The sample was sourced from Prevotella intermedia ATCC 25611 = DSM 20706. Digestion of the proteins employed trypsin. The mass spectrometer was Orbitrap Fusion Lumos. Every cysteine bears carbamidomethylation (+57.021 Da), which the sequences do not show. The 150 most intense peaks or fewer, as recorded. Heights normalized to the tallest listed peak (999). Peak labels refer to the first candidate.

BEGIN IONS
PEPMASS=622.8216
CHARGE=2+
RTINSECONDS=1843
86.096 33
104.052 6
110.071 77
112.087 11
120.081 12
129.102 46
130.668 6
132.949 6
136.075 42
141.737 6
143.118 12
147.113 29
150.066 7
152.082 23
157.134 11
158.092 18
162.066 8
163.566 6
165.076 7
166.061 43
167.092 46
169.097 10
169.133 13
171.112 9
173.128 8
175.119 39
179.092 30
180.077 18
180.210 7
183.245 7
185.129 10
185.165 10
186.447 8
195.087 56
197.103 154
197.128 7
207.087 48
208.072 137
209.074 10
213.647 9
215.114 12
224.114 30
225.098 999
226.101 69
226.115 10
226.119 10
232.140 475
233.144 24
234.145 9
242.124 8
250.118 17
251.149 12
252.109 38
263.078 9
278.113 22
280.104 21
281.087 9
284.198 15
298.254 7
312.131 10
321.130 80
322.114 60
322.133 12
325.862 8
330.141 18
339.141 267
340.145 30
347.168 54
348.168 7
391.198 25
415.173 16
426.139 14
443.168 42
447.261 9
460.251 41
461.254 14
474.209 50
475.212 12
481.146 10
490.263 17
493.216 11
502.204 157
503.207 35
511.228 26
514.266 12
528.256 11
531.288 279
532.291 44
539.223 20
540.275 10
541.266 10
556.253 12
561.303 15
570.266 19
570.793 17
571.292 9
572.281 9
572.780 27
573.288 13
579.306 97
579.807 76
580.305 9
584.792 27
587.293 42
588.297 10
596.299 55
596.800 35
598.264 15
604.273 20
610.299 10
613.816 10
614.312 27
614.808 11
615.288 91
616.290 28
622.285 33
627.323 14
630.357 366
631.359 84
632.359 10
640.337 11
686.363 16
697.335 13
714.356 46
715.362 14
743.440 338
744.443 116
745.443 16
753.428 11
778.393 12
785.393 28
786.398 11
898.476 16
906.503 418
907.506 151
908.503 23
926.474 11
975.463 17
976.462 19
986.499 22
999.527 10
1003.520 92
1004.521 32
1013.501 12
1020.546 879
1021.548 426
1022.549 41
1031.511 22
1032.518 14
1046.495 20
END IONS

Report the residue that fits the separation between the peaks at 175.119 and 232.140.
The gap equals 57.021 and corresponds to glycine (G), which has a residue mass of 57.021.

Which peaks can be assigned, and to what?
86.10 -> immonium L/I; 110.07 -> immonium H; 112.09 -> immonium R-NH3; 136.08 -> immonium Y; 143.12 -> int. VA-CO; 157.13 -> int. AI-CO; 158.09 -> y1-NH3+; 171.11 -> int. VA; 175.12 -> y1+; 185.13 -> int. AI; 197.10 -> a2+; 207.09 -> b2-H2O+; 215.11 -> y2-NH3+; 224.11 -> int. HN-CO; 225.10 -> b2+; 226.10 -> b2+ isotope; 232.14 -> y2+; 233.14 -> y2+ isotope; 234.15 -> y2+ 2nd isotope; 250.12 -> int. NY-CO; 252.11 -> int. HN; 278.11 -> int. NY; 284.20 -> int. LVA; 321.13 -> b3-H2O+; 322.11 -> b3-NH3+; 322.13 -> b3-H2O+ isotope; 330.14 -> y3-NH3+; 339.14 -> b3+; 340.15 -> b3+ isotope; 347.17 -> y3+; 348.17 -> y3+ isotope; 391.20 -> int. NYL; 415.17 -> int. HNY; 447.26 -> int. YLVA; 460.25 -> y4+; 461.25 -> y4+ isotope; 474.21 -> a4+; 475.21 -> a4+ isotope; 490.26 -> int. NYLV; 502.20 -> b4+; 503.21 -> b4+ isotope; 514.27 -> y5-NH3+; 528.26 -> int. HNYL; 531.29 -> y5+; 532.29 -> y5+ isotope; 570.79 -> y10-NH3++; 571.29 -> y10-NH3++ isotope; 579.31 -> y10++; 579.81 -> y10++ isotope; 580.31 -> y10++ 2nd isotope; 587.29 -> a5+; 588.30 -> a5+ isotope; 598.26 -> b5-NH3+; 613.82 -> parent-H2O++; 614.31 -> parent-NH3++; 614.81 -> parent-NH3++ isotope; 615.29 -> b5+; 616.29 -> b5+ isotope; 630.36 -> y6+; 631.36 -> y6+ isotope; 632.36 -> y6+ 2nd isotope; 686.36 -> a6+; 697.34 -> b6-NH3+; 714.36 -> b6+; 715.36 -> b6+ isotope; 743.44 -> y7+; 744.44 -> y7+ isotope; 745.44 -> y7+ 2nd isotope; 785.39 -> b7+; 786.40 -> b7+ isotope; 898.48 -> b8+; 906.50 -> y8+; 907.51 -> y8+ isotope; 908.50 -> y8+ 2nd isotope; 1003.52 -> y9-NH3+; 1004.52 -> y9-NH3+ isotope; 1013.50 -> b9+; 1020.55 -> y9+; 1021.55 -> y9+ isotope; 1022.55 -> y9+ 2nd isotope

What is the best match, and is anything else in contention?
SHNYLVAIDGR 0.99

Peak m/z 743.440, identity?
Ion y7+ is the peak at m/z 743.440: the last 7 residues (LVAIDGR), charge 1+.

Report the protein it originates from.
NAD kinase (nadK, A0A0H5AZH2), residues 240 to 250.

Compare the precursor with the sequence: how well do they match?
The m/z should be 622.8227 in theory, so the error is -1.8 ppm.